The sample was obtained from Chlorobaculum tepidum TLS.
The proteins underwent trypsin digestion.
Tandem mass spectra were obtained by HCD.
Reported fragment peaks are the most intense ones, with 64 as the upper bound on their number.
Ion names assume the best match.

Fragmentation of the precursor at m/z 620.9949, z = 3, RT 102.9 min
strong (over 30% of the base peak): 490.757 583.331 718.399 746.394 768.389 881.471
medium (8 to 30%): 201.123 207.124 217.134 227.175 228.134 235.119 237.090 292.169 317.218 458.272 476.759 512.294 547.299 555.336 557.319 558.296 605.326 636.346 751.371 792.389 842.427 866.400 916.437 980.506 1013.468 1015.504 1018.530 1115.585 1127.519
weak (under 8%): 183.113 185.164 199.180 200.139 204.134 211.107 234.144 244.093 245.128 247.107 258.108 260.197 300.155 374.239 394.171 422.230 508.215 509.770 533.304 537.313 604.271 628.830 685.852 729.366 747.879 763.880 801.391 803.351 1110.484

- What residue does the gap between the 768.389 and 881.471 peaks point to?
  Subtraction gives 113.082, which matches the residue mass of leucine or isoleucine (L/I) (113.084).

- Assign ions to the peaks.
  746.394 is b7+, 583.331 is b6+, 768.389 is y8+, 490.757 is b9++, 718.399 is a7+, 881.471 is y9+, 235.119 is int PH, 605.326 is y7+, 1018.530 is y10+, 512.294 is b5+, 558.296 is y11++, 1115.585 is y11+, 207.124 is int PH-CO, 547.299 is b10++, 792.389 is b16-H2O++, 555.336 is a6+, 980.506 is b9+, 292.169 is b6++, 317.218 is y3+, 509.770 is y10++, 628.830 is b11++, 763.880 is b15-H2O++, 801.391 is b16++, 422.230 is b8++, 729.366 is b14++, 685.852 is b13++, 260.197 is y2+

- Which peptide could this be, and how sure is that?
  RLGANAYPHLYGGSSGLK
Conf.: 99%
Alternative assignments: none close

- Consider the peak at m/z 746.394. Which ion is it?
  You are looking at b7+ at m/z 746.394, which corresponds to the first 7 residues (RLGANAY), charge 1+.

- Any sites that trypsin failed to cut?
  Count: 1. Location: after R1.

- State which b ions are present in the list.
  b5, b6, b7, b8, b9, b10, b11, b13, b14 and b16.

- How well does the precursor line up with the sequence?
  That is an error of -0.7 ppm, since the calculated m/z is 620.9954.